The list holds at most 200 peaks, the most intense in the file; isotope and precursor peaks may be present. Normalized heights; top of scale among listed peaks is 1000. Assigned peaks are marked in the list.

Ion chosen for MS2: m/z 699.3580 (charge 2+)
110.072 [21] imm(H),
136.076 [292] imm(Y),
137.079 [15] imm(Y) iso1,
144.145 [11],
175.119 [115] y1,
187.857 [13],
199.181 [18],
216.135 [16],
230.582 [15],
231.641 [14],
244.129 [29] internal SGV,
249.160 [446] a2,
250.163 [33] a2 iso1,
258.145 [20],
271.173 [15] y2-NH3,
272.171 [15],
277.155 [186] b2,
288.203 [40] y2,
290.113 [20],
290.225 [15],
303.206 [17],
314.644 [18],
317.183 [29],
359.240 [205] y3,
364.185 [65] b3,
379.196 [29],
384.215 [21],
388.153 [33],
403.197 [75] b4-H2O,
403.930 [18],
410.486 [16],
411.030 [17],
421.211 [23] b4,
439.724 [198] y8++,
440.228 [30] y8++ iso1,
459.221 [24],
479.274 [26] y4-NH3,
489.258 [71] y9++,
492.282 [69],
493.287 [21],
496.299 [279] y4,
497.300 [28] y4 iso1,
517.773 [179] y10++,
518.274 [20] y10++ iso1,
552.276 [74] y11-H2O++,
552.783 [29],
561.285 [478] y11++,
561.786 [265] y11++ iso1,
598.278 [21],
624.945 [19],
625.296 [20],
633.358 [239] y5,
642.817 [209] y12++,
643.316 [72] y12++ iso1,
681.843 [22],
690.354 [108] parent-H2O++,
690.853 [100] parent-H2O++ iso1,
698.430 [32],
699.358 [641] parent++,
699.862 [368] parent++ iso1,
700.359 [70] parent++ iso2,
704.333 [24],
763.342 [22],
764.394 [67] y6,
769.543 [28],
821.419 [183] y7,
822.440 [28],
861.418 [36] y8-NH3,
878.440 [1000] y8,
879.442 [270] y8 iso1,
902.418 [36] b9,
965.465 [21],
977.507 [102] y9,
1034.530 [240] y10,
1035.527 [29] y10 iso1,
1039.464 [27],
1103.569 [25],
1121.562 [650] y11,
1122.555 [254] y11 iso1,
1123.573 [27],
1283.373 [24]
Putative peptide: LYSGVGGMHHALR, firm, 99%
PTMs: none; Calculated mass: 1396.7034 Da; Mass error: -1.4 ppm; Bond coverage: 12 of 12; Protein's organism: Homo sapiens; Order not shown by the fragments: none

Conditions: Sample species: Homo sapiens. Fragmented using HCD.